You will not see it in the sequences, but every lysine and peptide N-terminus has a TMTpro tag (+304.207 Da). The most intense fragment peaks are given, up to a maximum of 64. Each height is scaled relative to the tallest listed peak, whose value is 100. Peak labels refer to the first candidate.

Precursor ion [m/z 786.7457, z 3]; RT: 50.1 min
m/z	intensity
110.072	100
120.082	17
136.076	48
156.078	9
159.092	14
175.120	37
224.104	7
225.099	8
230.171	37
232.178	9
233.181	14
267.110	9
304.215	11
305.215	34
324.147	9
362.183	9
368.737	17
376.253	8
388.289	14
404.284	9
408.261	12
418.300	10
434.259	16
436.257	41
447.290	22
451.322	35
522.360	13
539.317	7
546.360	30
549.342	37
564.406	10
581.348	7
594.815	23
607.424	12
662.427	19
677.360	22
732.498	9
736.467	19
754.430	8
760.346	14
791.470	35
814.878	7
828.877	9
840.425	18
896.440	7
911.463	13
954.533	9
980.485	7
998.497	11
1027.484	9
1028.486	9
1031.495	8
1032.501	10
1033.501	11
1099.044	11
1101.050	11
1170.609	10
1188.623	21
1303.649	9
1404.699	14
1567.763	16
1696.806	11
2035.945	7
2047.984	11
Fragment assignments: 175.120 y1; 607.424 y2; 304.215 y2++; 736.467 y3; 368.737 y3++; 1188.623 y7; 594.815 y7++; 1303.649 y8; 1404.699 y9; 1567.763 y10; 1696.806 y11; 436.257 b1; 549.342 b2; 662.427 b3; 791.470 b4; 954.533 b5; 1170.609 b7; 896.440 y12-H2O++; 408.261 a1; 136.076 imm. Y; 305.215 whole tag
Match: MLLEYTDSSYDEKR
Chance of being right: 99%
Mods: only the fixed ones; Molecular formula: C91[13C]14H166N20[15N]4O34S; Monoisotopic mass: 2357.2070 Da; Share of listed intensity explained: 41%; Bonds covered: 10 of 13; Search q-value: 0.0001; Protein: Glutathione S-transferase Mu 1 (Gstm1, P10649); Species: Mus musculus; Measured neutral mass: 2357.215 Da; Stretches of unproven order: S8-D11

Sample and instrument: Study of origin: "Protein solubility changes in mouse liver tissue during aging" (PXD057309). Sample organism: Mus musculus. Liver fractions run on short gels, in-gel trypsin digestion, TMT 18-plex labelling, pooled, basic pH reverse-phase offline fractionation, nano C18 acidic LC-MS/MS (90 min) in data-dependent HCD mode. The sample: run type: fraction series; material: liver; fraction: 48. The sample was digested using trypsin. MS instrument: Orbitrap Exploris 480 | fragmentation: HCD.